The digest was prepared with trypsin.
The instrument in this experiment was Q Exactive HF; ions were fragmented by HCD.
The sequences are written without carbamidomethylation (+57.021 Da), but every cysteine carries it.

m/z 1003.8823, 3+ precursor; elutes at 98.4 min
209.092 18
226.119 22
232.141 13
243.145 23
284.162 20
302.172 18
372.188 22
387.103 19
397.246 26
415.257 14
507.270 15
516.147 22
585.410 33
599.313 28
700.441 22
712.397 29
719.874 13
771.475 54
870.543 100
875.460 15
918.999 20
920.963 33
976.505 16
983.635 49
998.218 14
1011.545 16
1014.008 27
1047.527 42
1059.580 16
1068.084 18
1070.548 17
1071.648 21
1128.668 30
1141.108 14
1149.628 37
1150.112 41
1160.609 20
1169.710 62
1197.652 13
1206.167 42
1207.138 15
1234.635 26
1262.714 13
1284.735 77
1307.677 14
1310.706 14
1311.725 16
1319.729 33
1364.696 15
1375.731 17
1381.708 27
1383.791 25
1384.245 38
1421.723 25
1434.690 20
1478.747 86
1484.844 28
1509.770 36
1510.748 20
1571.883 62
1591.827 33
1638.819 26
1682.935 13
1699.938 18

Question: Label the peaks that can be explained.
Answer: y5 585.410; y6 +D 700.441; y7 +A 771.475; y8 +V 870.543; y9 +I 983.635; y10 +W 1169.710; y11 +D 1284.735; y12 +V 1383.791; y13 +T 1484.844; y14 +S 1571.883; y15 +Q 1699.938; y16++ +H 918.999; y18++ +AN 1011.545; y19++ +L 1068.084; y20++ +Y 1149.628; y21++ +I 1206.167; y22++ +I 1262.714; y23++ +N 1319.729; y24++ +E 1384.245; b2 +NK 243.145; b3 +E 372.188; b5 +NI 599.313; b6 +I 712.397; b7 +Y 875.460; b9 +LA 1059.580; b11 +NH 1310.706; b12++ +Q 719.874; b16++ 920.963; b17++ +W 1014.008; b18++ +I 1070.548; y15-NH3 1682.935; y20-NH3++ 1141.108; y21-NH3++ 1197.652; y24-NH3++ 1375.731; b2-NH3 226.119; b12-NH3 1421.723; parent-NH3+++ 998.218

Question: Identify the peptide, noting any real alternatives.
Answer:
1. NKENIIYLANHQSTVDWIVADILAIR: almost certain